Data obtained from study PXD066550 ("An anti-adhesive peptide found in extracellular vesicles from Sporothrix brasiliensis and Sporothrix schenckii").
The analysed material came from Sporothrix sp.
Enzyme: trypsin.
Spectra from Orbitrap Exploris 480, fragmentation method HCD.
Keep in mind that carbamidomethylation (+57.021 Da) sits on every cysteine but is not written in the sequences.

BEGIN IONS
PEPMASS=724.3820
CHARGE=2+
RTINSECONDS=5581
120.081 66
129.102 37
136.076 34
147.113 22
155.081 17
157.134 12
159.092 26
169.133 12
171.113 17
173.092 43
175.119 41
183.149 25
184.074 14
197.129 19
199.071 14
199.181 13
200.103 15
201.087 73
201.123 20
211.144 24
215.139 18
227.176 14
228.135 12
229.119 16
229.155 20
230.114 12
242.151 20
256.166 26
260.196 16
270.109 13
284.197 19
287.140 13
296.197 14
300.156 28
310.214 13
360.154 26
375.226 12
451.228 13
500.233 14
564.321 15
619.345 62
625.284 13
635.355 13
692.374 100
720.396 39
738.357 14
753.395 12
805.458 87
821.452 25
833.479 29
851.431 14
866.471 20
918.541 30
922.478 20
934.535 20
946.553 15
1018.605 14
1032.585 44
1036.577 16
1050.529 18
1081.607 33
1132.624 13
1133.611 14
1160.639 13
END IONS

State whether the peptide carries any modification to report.
No modifications to list.

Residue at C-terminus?
R = arginine.

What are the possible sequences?
ESAQNLLGALFER
Certainty: secure

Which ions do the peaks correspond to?
120.081 = immonium F, 175.119 = y1, 199.071 = b2-H2O, 242.151 = int LGA, 270.109 = b3-H2O, 284.197 = int LLG, 451.228 = y3, 635.355 = y5, 692.374 = y6, 805.458 = y7, 918.541 = y8, 1032.585 = y9, 1160.639 = y10